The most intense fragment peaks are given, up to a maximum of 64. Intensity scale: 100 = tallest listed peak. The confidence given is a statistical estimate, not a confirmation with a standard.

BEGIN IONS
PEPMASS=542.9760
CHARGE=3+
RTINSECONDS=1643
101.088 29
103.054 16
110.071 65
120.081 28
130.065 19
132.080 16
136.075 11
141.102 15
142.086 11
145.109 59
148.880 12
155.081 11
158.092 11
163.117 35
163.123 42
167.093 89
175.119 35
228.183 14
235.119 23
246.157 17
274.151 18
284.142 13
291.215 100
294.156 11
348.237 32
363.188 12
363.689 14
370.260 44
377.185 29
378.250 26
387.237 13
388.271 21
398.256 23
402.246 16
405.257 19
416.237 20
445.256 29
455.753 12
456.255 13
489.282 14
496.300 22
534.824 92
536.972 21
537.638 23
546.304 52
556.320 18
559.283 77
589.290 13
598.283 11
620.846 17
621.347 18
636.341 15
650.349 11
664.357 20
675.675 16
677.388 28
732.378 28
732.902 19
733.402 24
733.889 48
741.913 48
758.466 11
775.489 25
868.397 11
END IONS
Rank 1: (itraq4)-ELGDH(cam)VTNLRK(itraq4)
Reliability: 90%
Next best: none found
PTMs: an iTRAQ 4-plex tag on the N-terminus, carbamidomethylation on H5 and an iTRAQ 4-plex tag on K11; Molecular formula: C64[13C]6H119N21[15N]2O21; Error: -1.9 ppm; Bonds covered: 6 of 10; From protein: Ferritin heavy chain (FTH1, P02794); Residues: 148-158; Species: Homo sapiens; Measured neutral mass: 1625.906 Da
Peak assignments: [(110.071, "Imm-H"), (145.109, "tag ion"), (246.157, "a1"), (274.151, "b1"), (291.215, "y1"), (377.185, "b5 2+"), (387.237, "b2"), (534.824, "y7 2+"), (536.972, "precursor-H2O 3+"), (559.283, "b4"), (620.846, "y9 2+"), (621.347, "y9 2+ iso1"), (677.388, "y10 2+"), (758.466, "y5-NH3"), (775.489, "y5")]

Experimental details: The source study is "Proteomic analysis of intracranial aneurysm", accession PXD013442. The sample analysed here came from Homo sapiens. Sample details: material: brain vessel tissue; groups in itraq mix: control and three intracranial aneurysm subgroups (pooled). Enzyme: trypsin. Acquisition: HCD on LTQ Orbitrap.